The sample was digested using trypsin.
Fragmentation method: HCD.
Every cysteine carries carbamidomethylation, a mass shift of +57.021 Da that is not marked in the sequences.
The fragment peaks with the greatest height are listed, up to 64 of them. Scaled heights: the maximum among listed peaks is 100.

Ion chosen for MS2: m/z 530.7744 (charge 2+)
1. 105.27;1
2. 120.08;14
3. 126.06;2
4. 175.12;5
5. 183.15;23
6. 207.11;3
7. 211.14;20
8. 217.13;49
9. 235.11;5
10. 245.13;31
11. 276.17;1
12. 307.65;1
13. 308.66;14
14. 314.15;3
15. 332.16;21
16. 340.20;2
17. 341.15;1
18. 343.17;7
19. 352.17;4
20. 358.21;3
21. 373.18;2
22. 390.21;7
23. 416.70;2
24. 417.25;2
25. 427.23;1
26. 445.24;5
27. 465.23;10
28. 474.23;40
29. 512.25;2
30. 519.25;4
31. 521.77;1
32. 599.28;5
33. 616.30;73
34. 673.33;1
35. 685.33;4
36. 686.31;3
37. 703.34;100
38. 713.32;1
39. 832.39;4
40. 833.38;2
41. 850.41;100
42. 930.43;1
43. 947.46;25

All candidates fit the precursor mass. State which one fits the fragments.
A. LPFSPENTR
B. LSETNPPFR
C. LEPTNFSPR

Choice A (LPFSPENTR).

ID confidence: 0.99
Fragment assignments: y1 = 175.12 | y2 = 276.17 | y3 = 390.21 | y4 = 519.25 | y5 = 616.30 | y5++ = 308.66 | y6 = 703.34 | y6++ = 352.17 | y7 = 850.41 | y8 = 947.46 | y8++ = 474.23 | b2 = 211.14 | b3 = 358.21 | b4 = 445.24 | y3-NH3 = 373.18 | y5-NH3 = 599.28 | y6-H2O = 685.33 | y6-NH3 = 686.31 | y6-H2O++ = 343.17 | y7-H2O = 832.39 | y7-NH3 = 833.38 | y7-H2O++ = 416.70 | y8-NH3 = 930.43 | y8-H2O++ = 465.23 | b3-H2O = 340.20 | b4-H2O = 427.23 | a2 = 183.15 | a4 = 417.25 | precursor-H2O++ = 521.77 | int. FS-CO = 207.11 | int. PF-CO = 217.13 | int. FS = 235.11 | int. PF = 245.13 | int. PFS-H2O = 314.15 | int. PFS = 332.16 | int. PEN = 341.15 | immonium F = 120.08